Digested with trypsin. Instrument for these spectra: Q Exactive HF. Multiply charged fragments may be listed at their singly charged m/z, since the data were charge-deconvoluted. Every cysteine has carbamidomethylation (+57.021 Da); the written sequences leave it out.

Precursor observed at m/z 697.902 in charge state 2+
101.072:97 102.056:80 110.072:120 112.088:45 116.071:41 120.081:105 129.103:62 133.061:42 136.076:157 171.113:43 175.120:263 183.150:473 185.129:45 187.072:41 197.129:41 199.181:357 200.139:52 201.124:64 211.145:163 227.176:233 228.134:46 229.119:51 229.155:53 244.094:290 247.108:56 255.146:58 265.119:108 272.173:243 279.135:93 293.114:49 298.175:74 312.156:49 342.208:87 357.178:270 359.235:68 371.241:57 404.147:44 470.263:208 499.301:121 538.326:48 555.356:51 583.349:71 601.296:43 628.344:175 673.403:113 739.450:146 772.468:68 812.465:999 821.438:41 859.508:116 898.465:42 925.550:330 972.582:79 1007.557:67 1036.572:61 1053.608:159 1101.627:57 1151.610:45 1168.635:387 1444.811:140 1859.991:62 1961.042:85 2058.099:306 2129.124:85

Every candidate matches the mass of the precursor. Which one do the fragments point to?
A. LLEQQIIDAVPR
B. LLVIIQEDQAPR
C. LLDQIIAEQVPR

Choice C, LLDQIIAEQVPR. b and y ions matched in the spectrum: 5 for A, 4 for B and 12 for C.

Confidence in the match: 99%
Fragment assignments: {"imm Q": 101.072, "imm E": 102.056, "imm R-17": 112.088, "y1": 175.120, "int IA": 185.129, "int VP": 197.129, "a2": 199.181, "int QV-28": 200.139, "int LD-28": 201.124, "b2": 227.176, "int QV": 228.134, "int LD": 229.119, "int DQ": 244.094, "y2-17": 255.146, "y2": 272.173, "int LDQ": 357.178, "y3": 371.241, "b4": 470.263, "y4": 499.301, "a5": 555.356, "b5": 583.349, "y5": 628.344, "y7": 812.465, "y8": 925.550, "y9-17": 1036.572, "y9": 1053.608, "y10-17": 1151.610, "y10": 1168.635}